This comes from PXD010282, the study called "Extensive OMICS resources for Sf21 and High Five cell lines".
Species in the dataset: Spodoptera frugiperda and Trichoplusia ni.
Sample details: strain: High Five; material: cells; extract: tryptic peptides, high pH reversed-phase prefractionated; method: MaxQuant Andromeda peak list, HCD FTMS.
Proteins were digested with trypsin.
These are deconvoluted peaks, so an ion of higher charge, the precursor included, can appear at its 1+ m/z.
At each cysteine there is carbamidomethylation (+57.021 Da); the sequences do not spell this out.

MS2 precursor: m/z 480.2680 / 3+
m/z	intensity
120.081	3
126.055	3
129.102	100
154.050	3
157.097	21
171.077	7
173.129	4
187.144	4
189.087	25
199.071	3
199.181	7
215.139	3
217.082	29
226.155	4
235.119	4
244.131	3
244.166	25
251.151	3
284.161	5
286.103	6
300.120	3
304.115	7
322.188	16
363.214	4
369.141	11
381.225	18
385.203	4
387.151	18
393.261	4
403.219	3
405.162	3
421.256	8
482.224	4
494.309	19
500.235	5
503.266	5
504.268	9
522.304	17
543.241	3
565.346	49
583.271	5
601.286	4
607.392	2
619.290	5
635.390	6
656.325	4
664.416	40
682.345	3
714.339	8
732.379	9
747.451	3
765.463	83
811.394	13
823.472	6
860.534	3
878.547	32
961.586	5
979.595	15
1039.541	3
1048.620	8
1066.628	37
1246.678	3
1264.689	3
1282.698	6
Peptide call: GVSESTLTVALHPK
Conf.: 99%
Modifications: none
Calculated monoisotopic mass: 1437.7827 Da
Precursor mass error: -0.4 ppm
Matched intensity: 78%
Bonds covered: 11 of 13
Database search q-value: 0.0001
Species: Trichoplusia ni
Order not shown by the fragments: G1-V2, P13-K14
Assigned peaks: a2 129.102 | b2 157.097 | ST-H2O internal 171.077 | TL-CO internal 187.144 | ST internal 189.087 | SE-H2O internal 199.071 | TL internal 215.139 | SE internal 217.082 | y2-H2O 226.155 | HP internal 235.119 | b3 244.131 | y2 244.166 | LH internal 251.151 | SES-H2O internal 286.103 | SES internal 304.115 | ALH internal 322.188 | y3-H2O 363.214 | y3 381.225 | STLT internal 403.219 | SEST internal 405.162 | VALH internal 421.256 | y4 494.309 | b6-H2O 543.241 | y5 565.346 | b7-H2O 656.325 | y6 664.416 | y7-H2O 747.451 | y7 765.463 | y8-H2O 860.534 | y8 878.547 | y9-H2O 961.586 | y9 979.595 | y10-H2O 1048.620 | y10 1066.628 | y12-H2O 1264.689 | y12 1282.698